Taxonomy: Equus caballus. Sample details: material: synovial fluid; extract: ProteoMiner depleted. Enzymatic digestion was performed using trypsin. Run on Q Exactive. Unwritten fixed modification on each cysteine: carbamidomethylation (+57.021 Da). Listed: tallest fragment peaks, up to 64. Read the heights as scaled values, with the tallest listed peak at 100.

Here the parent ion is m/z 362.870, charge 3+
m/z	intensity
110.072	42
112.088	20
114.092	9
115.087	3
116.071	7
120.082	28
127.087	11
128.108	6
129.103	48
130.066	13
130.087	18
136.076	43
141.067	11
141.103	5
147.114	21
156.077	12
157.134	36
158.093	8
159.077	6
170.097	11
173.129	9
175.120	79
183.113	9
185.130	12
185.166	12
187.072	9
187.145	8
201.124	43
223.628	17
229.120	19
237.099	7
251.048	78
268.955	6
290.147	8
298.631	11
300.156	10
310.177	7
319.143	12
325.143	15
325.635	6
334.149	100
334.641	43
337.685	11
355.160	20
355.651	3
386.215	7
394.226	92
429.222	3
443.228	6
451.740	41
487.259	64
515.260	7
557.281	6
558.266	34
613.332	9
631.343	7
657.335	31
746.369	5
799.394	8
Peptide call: LADLVERDR
Conf.: 0.99
Modified residues: none; Formula: C45H79N15O16; Calculated mass: 1085.5829 Da; Share of listed intensity explained: 39%; Cleavages seen: 7 of 8; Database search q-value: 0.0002
Assigned peaks:
imm(R-NH3) 112.088
a2 157.134
y1-NH3 158.093
y1 175.120
b2 185.130
y3^2 223.628
y2 290.147
b3 300.156
y5^2 337.685
y6^2 394.226
y3-NH3 429.222
y7-NH3^2 443.228
y7^2 451.740
y8^2 487.259
y4-H2O 557.281
y4-NH3 558.266
y5-NH3 657.335